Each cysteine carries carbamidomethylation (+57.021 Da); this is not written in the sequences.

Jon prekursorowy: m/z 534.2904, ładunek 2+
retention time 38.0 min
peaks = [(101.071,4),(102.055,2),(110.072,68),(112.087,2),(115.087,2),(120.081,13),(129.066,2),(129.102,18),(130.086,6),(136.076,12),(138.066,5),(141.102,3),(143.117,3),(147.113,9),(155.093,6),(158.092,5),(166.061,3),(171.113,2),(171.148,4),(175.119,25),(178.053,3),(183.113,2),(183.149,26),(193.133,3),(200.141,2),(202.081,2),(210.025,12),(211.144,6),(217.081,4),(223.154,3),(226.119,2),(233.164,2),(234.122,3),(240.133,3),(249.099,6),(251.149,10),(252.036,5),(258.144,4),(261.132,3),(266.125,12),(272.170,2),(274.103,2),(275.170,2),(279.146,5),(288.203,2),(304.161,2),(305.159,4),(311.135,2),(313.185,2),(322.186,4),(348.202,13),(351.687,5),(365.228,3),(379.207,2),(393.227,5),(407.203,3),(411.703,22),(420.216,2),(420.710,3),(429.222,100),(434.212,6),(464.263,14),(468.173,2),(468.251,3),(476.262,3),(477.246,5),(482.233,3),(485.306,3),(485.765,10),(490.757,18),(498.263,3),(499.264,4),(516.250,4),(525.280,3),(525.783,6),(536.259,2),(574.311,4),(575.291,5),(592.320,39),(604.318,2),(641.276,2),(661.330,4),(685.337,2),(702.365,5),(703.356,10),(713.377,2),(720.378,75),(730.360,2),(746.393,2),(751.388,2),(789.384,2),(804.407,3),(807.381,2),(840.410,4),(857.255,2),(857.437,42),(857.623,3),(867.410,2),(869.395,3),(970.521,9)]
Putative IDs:
* PLHQQAAFR (confidence 0.99)
Theoretical neutral mass: 1066.5672 Da | Precursor error: -0.9 ppm | Explained intensity: 66% | Protein match: Amino acid transporter heavy chain SLC3A1 (Slc3a1, Q91WV7) | Termini: one end was not made by the enzyme
Peak identities: 175.119 y1, 322.186 y2, 393.227 y3, 464.263 y4, 592.320 y5, 720.378 y6, 857.437 y7, 429.222 y7 2+, 970.521 y8, 485.765 y8 2+, 211.144 b2, 348.202 b3, 476.262 b4, 604.318 b5, 746.393 b7, 158.092 y1-NH3, 305.159 y2-NH3, 575.291 y5-NH3, 703.356 y6-NH3, 840.410 y7-NH3, 420.710 y7-NH3 2+, 477.246 y8-NH3 2+, 193.133 b2-H2O, 183.149 a2, 525.280 p-H2O 2+, 525.783 p-NH3 2+, 223.154 int LH-CO, 251.149 int LH, 266.125 int HQ, 379.207 int LHQ, 101.071 immonium Q, 110.072 immonium H, 112.087 immonium R-NH3, 120.081 immonium F

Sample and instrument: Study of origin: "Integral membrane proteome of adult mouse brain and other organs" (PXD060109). The sample was sourced from Mus musculus. The sample: genotype: wild type; material: intestine; extract: integral membrane fraction (carbonate-extracted); time: adult. Enzyme: trypsin.